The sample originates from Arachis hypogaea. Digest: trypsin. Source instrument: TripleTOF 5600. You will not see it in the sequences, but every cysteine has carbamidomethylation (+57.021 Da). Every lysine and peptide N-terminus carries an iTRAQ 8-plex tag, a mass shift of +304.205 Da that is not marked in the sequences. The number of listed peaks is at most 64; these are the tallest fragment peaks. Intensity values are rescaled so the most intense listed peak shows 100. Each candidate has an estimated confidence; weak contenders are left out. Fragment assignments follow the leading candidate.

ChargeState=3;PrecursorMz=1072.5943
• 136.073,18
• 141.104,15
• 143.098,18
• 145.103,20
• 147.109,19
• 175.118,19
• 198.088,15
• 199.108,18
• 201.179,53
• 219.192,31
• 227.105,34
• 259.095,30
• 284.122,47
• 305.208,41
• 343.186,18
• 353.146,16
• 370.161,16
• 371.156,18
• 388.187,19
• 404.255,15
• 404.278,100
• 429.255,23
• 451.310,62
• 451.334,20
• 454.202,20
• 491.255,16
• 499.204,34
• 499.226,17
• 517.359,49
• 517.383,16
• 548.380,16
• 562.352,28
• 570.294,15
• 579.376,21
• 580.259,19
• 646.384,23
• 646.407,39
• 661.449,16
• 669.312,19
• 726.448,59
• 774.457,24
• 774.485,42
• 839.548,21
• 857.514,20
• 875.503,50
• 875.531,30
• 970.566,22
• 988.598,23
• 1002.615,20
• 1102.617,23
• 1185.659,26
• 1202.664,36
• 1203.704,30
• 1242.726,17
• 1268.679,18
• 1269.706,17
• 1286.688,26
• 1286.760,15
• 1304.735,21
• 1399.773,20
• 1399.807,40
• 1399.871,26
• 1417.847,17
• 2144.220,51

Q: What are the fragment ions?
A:
451.31 y1 +K
579.38 y2 +Q
726.45 y3 +F
404.28 b1 +V
517.36 b2 +I
646.41 b3 +E
774.46 b4 +Q
875.50 b5 +T
988.60 b6 +L
1203.70 b8 +NT
1304.74 b9 +T
1417.85 b10 +I
562.35 y2-NH3
857.51 b5-H2O
1185.66 b8-H2O
1399.81 b10-H2O
284.12 int PEG
371.16 int PEGS

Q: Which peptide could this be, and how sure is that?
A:
1. VIEQTLNTTIPEGSQVAQYLFQK	secure

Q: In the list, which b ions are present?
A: b1, b2, b3, b4, b5, b6, b8, b9 and b10.

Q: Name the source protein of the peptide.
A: CoA carboxyltransferase N-terminal domain-containing protein (Ahy_B05g077376, A0A444Z4W4), residues 21 to 43.